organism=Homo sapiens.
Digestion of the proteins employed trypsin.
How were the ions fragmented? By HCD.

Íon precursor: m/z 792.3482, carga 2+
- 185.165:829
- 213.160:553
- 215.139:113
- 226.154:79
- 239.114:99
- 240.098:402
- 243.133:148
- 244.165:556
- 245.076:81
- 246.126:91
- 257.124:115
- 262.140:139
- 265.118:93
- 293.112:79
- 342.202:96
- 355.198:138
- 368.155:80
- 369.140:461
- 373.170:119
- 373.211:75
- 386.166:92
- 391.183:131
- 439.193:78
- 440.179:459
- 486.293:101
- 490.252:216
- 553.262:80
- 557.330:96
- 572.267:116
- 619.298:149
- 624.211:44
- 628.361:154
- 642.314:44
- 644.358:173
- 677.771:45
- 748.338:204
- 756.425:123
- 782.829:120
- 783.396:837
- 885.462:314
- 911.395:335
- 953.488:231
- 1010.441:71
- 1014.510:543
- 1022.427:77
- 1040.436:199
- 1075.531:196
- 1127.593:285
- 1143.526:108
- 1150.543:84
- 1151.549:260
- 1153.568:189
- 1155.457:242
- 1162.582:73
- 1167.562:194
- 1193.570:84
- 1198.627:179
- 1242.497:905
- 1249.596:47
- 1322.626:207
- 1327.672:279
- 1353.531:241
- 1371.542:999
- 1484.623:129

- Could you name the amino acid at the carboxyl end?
  Residue: lysine (K).

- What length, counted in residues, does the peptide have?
  13 residues long.

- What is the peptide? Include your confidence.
  VLQ[Deamidated]SDEYEEVEDK [99%]

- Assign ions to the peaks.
  185.165 [a2]; 213.160 [b2]; 262.140 [y2]; 342.202 [b3]; 373.170 [y3-H2O]; 391.183 [y3]; 490.252 [y4]; 619.298 [y5]; 677.771 [y11-NH3^2]; 748.338 [y6]; 911.395 [y7]; 1022.427 [y8-H2O]; 1040.436 [y8]; 1155.457 [y9]; 1242.497 [y10]; 1353.531 [y11-H2O]; 1371.542 [y11]; 1484.623 [y12]